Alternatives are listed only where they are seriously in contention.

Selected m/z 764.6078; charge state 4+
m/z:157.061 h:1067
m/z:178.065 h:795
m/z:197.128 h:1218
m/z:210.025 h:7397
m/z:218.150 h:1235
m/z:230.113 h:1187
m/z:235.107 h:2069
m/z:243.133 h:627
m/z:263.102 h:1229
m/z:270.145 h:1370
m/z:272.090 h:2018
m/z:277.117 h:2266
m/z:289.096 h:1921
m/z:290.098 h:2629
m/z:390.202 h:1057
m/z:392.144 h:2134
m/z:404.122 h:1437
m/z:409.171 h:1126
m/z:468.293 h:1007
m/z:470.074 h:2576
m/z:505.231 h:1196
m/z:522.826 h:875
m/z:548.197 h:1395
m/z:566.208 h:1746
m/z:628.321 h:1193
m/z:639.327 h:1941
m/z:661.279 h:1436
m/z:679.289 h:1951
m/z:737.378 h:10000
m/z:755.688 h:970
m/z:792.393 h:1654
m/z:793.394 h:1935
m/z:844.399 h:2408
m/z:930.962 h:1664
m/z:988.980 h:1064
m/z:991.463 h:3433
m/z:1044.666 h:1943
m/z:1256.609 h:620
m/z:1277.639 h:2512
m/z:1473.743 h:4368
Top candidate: SSDFELLC[Carbamidomethyl]QDGTTQPVTK[Carbamidomethyl]FSEC[Carbamidomethyl]HLAK - 0.40; else none of these - 0.60
Peak identities:
218.150 → y2 +AK
468.293 → y4 +HL
628.321 → y5 +C[Carbamidomethyl]
844.399 → y7 +SE
991.463 → y8 +F
1277.639 → y10 +TK[Carbamidomethyl]
639.327 → y10²⁺
1473.743 → y12 +PV
737.378 → y12²⁺
930.962 → y16²⁺
290.098 → b3 +SSD
566.208 → b5 +FE
679.289 → b6 +L
157.061 → b2-H2O
272.090 → b3-H2O
548.197 → b5-H2O
661.279 → b6-H2O
197.128 → int. PV
230.113 → int. TQ
235.107 → int. FS
243.133 → int. EL
263.102 → int. DF
277.117 → int. FE
289.096 → int. C[Carbamidomethyl]Q
390.202 → int. FEL
392.144 → int. DFE
404.122 → int. C[Carbamidomethyl]QD
505.231 → int. DFEL

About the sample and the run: The sample was sourced from Salmo salar. Digestion of the proteins employed trypsin. Instrument used: Q Exactive.